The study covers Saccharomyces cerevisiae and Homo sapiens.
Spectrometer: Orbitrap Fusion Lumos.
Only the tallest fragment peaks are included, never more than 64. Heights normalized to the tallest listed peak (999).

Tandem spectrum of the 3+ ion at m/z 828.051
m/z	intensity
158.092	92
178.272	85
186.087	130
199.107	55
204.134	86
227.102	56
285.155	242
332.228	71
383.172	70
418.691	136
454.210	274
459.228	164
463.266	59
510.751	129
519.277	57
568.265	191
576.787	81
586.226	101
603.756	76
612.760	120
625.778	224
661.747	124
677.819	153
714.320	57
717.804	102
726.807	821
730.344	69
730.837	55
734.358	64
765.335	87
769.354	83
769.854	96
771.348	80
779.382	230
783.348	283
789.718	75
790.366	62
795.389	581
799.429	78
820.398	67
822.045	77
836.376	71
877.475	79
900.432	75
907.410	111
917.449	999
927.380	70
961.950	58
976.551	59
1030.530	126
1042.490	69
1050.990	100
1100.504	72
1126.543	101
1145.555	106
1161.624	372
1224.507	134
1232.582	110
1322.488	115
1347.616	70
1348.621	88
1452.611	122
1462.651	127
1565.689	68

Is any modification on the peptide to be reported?
Yes; phosphorylation on S3.

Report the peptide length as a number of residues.
The peptide has 22 residues.

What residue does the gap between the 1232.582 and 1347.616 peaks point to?
The distance between the peaks is 115.034, which fits the residue mass of aspartate (D), 115.027.

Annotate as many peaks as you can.
  204.134 y2
  332.228 y3
  463.266 y4
  820.398 y7
  917.449 y8
  459.228 y8 2+
  1030.530 y9
  1145.555 y10
  1232.582 y11
  1347.616 y12
  1462.651 y13
  765.335 b6
  383.172 b6 2+
  836.376 b7
  418.691 b7 2+
  907.410 b8
  454.210 b8 2+
  510.751 b9 2+
  568.265 b10 2+
  625.778 b11 2+
  1452.611 b13
  726.807 b13 2+
  1565.689 b14
  783.348 b14 2+
  519.277 b10-H3PO4 2+
  576.787 b11-H3PO4 2+
  677.819 b13-H3PO4 2+
  717.804 b13-H2O 2+
  734.358 b14-H3PO4 2+
  795.389 parent-H3PO4 3+
  822.045 parent-H2O 3+
  586.226 int. PNNEM
  714.320 int. PNNEMK
  1348.621 y12 isotope

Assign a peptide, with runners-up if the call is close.
1. RRS[Phospho]GVEAAIDDSDIPNNEMKGK - 99%

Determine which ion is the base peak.
The identity of the m/z 917.449 peak is y8: the last 8 residues (PNNEMKGK), charge 1+.

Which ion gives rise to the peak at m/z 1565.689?
mz=1565.689; ion=b14; description=the first 14 residues (RRSGVEAAIDDSDI), charge 1+

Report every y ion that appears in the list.
y2, y3, y4, y7, y8, y9, y10, y11, y12 and y13.

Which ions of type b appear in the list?
b6, b7, b8, b9, b10, b11, b13 and b14.